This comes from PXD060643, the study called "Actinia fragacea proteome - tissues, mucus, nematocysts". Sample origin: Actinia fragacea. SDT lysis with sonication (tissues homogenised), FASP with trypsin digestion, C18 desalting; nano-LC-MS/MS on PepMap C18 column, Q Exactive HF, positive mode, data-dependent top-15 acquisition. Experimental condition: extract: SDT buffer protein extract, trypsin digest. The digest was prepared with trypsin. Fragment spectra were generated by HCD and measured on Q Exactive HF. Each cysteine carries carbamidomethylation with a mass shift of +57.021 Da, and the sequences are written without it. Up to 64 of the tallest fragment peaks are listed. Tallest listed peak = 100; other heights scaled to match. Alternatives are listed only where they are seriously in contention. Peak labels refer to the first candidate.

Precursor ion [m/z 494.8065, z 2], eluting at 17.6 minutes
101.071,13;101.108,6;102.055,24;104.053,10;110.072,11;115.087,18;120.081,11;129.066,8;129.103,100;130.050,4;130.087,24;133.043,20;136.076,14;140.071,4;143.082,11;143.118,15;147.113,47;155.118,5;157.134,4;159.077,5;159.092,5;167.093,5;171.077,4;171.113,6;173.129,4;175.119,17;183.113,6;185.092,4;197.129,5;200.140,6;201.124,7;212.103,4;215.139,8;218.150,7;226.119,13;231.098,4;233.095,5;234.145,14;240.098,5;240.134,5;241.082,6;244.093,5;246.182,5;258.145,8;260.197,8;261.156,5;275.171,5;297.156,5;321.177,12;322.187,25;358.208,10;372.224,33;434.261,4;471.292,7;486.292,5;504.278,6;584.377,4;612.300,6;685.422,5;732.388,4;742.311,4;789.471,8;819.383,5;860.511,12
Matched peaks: y1-H2O 129.103 | y1 147.113 | y1-NH3 130.087 | immonium E 102.055 | y2 234.145 | y3 321.177 | y8 860.511 | y7 789.471 | a1 101.108 | b2 200.140 | b2-NH3 183.113 | precursor-NH3++ 486.292 | y4 434.261
Likeliest peptide: KAELLISSK [99%]
Modifications: none
Molecular formula: C44H81N11O14
Calculated monoisotopic mass: 987.5964 Da
Precursor error: +2.0 ppm
Explained intensity: 39%
Cleavages seen: 6 of 8
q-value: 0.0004
Observed mass: 987.598 Da
Order not fixed by the main ion series: E3-L5